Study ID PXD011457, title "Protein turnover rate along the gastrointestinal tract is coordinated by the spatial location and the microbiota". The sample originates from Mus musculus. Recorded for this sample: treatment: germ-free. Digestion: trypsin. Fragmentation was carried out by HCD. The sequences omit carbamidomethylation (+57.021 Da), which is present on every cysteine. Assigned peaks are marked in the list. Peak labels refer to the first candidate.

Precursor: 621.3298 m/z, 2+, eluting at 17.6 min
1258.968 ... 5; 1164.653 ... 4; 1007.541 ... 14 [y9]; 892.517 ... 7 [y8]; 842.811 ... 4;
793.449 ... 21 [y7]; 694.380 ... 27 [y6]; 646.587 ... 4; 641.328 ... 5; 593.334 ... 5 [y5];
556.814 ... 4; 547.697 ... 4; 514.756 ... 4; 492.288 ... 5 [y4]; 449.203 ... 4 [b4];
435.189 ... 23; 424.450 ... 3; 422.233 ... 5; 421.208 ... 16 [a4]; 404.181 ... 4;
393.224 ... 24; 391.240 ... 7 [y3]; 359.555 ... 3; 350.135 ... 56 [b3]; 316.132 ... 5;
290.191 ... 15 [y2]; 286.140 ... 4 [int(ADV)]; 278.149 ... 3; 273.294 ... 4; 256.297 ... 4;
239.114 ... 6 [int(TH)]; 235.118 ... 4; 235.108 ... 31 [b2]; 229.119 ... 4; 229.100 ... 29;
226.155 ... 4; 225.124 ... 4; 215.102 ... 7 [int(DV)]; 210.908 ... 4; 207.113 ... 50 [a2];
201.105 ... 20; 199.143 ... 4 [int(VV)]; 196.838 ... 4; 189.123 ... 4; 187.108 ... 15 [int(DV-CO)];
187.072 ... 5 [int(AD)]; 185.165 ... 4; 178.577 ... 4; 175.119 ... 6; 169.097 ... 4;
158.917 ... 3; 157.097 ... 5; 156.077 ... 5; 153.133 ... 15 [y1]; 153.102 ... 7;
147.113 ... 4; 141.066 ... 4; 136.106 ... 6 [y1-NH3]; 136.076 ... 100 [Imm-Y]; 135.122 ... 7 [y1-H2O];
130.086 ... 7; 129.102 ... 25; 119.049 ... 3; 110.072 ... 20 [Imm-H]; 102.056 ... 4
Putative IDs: {"YADVVTTTTHK[Label:13C(6)]": "99%"}
Elemental formula: C48[13C]6H86N14O19; Precursor error: +4.5 ppm; Backbone bonds with an ion: 9 of 10; Source protein: Serine hydroxymethyltransferase, mitochondrial (Shmt2, Q9CZN7); Position in protein: 270-280